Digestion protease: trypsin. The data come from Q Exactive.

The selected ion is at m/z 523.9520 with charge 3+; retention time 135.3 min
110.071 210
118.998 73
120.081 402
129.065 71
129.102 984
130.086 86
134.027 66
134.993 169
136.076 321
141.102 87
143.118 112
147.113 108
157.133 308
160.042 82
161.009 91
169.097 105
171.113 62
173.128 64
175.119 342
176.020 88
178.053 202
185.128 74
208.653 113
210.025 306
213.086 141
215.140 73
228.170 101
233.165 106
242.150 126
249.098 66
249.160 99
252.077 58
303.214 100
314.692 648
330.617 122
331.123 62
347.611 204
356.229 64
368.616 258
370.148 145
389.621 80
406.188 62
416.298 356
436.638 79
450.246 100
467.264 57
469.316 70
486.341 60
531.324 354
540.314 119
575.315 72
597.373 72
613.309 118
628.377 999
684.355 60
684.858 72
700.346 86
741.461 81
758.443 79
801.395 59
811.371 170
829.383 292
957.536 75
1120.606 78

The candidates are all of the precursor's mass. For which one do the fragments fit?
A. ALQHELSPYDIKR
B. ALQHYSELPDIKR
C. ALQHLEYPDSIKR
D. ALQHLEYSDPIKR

The answer is B, ALQHYSELPDIKR. Matches among the b and y ions: 8 for A, 15 for B, 7 for C and 9 for D.

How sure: 0.99
Peak assignments: 110.071 is immonium H, 136.076 is immonium Y, 157.133 is a2, 175.119 is y1, 185.128 is b2, 208.653 is y3^2+, 213.086 is int PD, 242.150 is int LQ, 303.214 is y2, 314.692 is y5^2+, 406.188 is b7-18^2+, 416.298 is y3, 450.246 is b4, 531.324 is y4, 613.309 is b5, 628.377 is y5, 684.355 is y11-18^2+, 684.858 is y11-18^2+ isotope, 700.346 is b6, 741.461 is y6, 811.371 is b7-18, 829.383 is b7, 957.536 is y8, 1120.606 is y9